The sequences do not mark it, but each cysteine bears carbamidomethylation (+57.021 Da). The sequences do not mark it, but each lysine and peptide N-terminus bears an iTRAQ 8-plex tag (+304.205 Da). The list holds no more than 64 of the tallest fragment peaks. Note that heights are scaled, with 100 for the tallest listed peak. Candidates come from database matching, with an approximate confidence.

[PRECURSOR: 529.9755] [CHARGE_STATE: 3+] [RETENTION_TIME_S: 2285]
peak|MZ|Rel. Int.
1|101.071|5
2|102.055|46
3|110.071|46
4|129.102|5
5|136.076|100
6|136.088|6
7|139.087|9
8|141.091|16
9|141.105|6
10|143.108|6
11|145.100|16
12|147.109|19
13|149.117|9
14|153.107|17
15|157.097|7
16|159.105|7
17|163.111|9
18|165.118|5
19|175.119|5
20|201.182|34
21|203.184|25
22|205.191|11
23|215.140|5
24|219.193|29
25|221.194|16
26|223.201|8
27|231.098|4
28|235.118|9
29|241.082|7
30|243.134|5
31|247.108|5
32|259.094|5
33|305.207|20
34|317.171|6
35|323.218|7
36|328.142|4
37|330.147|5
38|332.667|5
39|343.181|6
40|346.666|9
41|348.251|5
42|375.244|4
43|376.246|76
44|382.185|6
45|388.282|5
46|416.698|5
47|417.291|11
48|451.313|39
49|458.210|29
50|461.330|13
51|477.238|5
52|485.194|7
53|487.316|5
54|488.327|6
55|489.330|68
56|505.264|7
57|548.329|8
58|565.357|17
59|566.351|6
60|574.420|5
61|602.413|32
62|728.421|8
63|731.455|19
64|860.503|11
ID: ALLEEYNK - 99%
Molecular formula: C58[13C]14H118N16[15N]2O21
Monoisotopic mass: 1586.9129 Da
Precursor error: -5.2 ppm
Bond coverage: 7 of 7
Protein: Dynactin subunit 3 (DCTN3, A0A452ENA9)
Residues: 149-156
Order not shown by the fragments: none
Fragment matches:
  102.06 Imm-E
  136.08 Imm-Y
  215.14 internal LE-CO
  243.13 internal LE
  348.25 a(1)
  376.25 b(1)
  451.31 y(1)
  461.33 a(2)
  489.33 b(2)
  548.33 y(2)-NH3
  565.36 y(2)
  574.42 a(3)
  602.41 b(3)
  728.42 y(3)
  731.46 b(4)
  860.50 b(5)

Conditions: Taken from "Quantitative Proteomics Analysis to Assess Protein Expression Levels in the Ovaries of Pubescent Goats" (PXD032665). Origin (species): Capra hircus. The sample: strain: Anhui white goat; material: ovary; itraq mix: prepubertal and pubertal ovaries. Peptides were generated by digestion with trypsin. Measurements were performed with Q Exactive HF as the instrument.